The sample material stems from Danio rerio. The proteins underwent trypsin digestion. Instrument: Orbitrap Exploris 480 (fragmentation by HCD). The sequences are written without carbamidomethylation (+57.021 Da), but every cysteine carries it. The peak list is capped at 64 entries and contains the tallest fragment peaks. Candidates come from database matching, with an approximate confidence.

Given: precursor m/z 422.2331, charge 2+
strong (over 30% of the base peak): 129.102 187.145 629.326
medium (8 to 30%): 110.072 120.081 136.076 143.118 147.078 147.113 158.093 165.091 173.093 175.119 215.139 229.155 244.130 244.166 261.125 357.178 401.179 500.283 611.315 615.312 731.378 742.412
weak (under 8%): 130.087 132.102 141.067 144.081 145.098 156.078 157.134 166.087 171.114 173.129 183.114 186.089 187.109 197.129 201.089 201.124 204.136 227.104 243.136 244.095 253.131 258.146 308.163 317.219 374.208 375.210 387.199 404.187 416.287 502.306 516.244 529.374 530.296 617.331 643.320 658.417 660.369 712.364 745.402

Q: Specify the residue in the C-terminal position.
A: L/I = leucine or isoleucine.

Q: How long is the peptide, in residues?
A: 7 amino acid residues.

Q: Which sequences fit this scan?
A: TLERDPL
Reliability: fairly confident, 95%
Not ruled out: none in contention

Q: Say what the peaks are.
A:
* 132.102 = y1+
* 187.145 = a2+
* 197.129 = b2-H2O+
* 215.139 = b2+
* 229.155 = y2+
* 401.179 = internal ERD
* 500.283 = b4+
* 611.315 = y5-H2O+
* 615.312 = b5+
* 629.326 = y5+
* 712.364 = b6+
* 742.412 = y6+

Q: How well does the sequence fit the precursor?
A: Using the theoretical m/z of 422.2322, one obtains an error of +2.2 ppm.

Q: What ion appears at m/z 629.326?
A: The ion y5+ gives the peak at m/z 629.326; it corresponds to the last 5 residues (ERDPL), charge 1+.